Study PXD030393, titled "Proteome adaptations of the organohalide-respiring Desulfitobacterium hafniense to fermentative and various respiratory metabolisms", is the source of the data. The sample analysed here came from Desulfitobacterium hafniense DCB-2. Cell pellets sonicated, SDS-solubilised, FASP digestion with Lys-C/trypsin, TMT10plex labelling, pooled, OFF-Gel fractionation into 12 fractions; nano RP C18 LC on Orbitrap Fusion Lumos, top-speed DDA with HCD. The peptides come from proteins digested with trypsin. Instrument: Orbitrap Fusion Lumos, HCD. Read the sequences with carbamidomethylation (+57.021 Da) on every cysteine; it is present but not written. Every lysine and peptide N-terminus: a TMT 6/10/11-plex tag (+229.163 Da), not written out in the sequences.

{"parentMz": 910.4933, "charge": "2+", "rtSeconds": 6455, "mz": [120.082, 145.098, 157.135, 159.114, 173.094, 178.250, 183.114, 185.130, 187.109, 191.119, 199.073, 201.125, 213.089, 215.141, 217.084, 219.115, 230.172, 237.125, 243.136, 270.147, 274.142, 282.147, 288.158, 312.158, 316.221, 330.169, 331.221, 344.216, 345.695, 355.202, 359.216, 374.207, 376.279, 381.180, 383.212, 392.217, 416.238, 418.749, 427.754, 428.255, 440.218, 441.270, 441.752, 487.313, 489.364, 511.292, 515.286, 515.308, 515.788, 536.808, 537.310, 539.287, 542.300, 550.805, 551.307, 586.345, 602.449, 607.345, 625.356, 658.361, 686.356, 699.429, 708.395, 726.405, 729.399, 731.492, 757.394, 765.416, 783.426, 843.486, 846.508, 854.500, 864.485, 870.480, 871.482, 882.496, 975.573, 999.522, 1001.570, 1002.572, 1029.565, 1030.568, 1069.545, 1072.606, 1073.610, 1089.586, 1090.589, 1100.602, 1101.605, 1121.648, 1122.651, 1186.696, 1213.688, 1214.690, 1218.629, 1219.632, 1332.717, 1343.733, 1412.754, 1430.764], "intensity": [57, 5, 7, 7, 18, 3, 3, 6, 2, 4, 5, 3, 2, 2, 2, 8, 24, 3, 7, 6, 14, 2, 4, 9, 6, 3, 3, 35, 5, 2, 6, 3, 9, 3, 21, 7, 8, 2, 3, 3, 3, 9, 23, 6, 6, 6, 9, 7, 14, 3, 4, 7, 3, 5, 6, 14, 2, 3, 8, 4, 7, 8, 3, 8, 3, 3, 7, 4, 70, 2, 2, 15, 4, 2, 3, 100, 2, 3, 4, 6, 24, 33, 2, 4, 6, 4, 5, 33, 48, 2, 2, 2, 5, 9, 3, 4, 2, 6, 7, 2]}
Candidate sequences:
1. NPPSTGVFALESVTAT [very high]
Calculated monoisotopic mass: 1818.9566 Da; Precursor mass error: +8.5 ppm; Matched intensity: 58%; Protein match: Putative cell wall binding repeat 2-containing protein (Dhaf_4483, B8FWI6); Protein positions: 303-318; Protein's organism: Desulfitobacterium hafniense; Observed mass: 1818.972 Da; Peptide ends: one end was not made by the enzyme
Fragment ions:
| m/z | ion |
|---|---|
| 120.082 | imm F |
| 157.135 | AL-CO internal |
| 159.114 | SV-CO internal |
| 173.094 | y2-H2O+ |
| 183.114 | VT-H2O internal |
| 185.130 | AL internal |
| 187.109 | SV internal |
| 191.119 | FA-CO internal |
| 199.073 | ES-H2O internal |
| 201.125 | VT internal |
| 215.141 | LE-CO internal |
| 217.084 | ES internal |
| 219.115 | FA internal |
| 230.172 | tag ion |
| 243.136 | LE internal |
| 270.147 | SVT-H2O internal |
| 274.142 | y3-H2O+ |
| 282.147 | PPS internal |
| 288.158 | SVT internal |
| 312.158 | LES-H2O internal |
| 316.221 | a1+ |
| 330.169 | LES internal |
| 344.216 | b1+ |
| 440.218 | PPSTG internal |
| 441.270 | b2+ |
| 539.287 | PPSTGV internal |
| 607.345 | b4-H2O+ |
| 625.356 | b4+ |
| 708.395 | b5-H2O+ |
| 726.405 | b5+ |
| 765.416 | b6-H2O+ |
| 783.426 | b6+ |
| 854.500 | a7+ |
| 864.485 | b7-H2O+ |
| 882.496 | b7+ |
| 1001.570 | a8+ |
| 1029.565 | b8+ |
| 1072.606 | a9+ |
| 1100.602 | b9+ |
| 1213.688 | b10+ |